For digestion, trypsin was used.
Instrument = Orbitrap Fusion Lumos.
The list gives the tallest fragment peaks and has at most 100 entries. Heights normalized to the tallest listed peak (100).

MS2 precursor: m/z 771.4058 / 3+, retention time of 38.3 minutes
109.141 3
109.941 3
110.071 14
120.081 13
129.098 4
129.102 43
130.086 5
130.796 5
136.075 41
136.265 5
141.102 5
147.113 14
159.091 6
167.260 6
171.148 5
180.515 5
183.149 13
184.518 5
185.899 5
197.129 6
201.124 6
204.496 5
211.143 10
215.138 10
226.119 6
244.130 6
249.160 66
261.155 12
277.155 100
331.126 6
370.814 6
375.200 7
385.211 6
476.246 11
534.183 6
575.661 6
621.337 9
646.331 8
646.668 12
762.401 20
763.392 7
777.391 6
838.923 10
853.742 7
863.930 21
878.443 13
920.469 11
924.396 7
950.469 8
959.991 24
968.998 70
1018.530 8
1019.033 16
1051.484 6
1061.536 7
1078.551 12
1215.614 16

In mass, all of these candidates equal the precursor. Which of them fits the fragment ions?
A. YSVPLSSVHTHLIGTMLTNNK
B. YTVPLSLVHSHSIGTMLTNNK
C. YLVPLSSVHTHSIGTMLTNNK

Answer: C
Compare the matched b and y ions: 6 for A, 7 for B and 12 for C.

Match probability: 98%
Explained peaks:
ion	m/z
y1	147.113
y2	261.155
y3	375.200
y4	476.246
y8	878.443
y10	1078.551
y11	1215.614
y16²⁺	863.930
y17²⁺	920.469
y18²⁺	968.998
y18³⁺	646.331
y19²⁺	1018.530
b2	277.155
y1-H2O	129.102
y1-NH3	130.086
y2-NH3	244.130
y10-NH3	1061.536
y18-H2O²⁺	959.991
a2	249.160
internal PL-CO	183.149
internal VP	197.129
internal LS	201.124
internal PL	211.143
internal LT	215.138
internal PLSSVH	621.337
imm H	110.071
imm Y	136.075
y18³⁺+i	646.668
y19²⁺+i	1019.033